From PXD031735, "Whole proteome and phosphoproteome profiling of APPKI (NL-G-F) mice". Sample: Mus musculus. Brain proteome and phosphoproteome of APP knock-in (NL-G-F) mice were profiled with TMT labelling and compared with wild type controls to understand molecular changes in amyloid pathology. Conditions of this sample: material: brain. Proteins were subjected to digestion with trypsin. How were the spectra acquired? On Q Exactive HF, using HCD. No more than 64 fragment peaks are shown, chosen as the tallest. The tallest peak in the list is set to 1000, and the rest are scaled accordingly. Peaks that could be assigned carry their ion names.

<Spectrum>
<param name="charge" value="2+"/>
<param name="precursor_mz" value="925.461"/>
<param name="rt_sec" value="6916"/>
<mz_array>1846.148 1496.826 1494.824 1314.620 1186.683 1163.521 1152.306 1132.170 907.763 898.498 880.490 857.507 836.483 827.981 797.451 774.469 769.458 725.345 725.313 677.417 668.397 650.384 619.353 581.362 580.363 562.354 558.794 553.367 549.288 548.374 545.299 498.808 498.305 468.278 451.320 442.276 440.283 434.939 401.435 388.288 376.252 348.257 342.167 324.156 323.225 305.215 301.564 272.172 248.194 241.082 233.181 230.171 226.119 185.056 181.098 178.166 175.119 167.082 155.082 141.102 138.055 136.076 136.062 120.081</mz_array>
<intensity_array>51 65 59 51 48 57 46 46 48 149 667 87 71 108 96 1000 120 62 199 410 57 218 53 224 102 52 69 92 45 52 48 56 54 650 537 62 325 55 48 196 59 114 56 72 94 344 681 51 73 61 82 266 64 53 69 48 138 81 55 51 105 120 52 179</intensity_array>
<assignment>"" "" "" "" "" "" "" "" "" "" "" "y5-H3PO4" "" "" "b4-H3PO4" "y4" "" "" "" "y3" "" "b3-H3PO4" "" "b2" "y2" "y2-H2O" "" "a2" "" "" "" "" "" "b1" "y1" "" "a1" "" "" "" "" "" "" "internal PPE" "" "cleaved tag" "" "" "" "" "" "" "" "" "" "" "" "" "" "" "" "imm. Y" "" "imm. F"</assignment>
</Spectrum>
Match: [TMTpro]-YLS[Phospho]FT[Phospho]PPEK[TMTpro]
ID confidence: confident, 99%
Modified residues: a TMTpro tag on the N-terminus, phosphorylation on S3, phosphorylation on T5 and a TMTpro tag on K9; Calculated mass: 1848.8961 Da; Matched intensity: 48%; Backbone bonds with an ion: 6 of 8; Species: Mus musculus; Observed mass: 1848.907 Da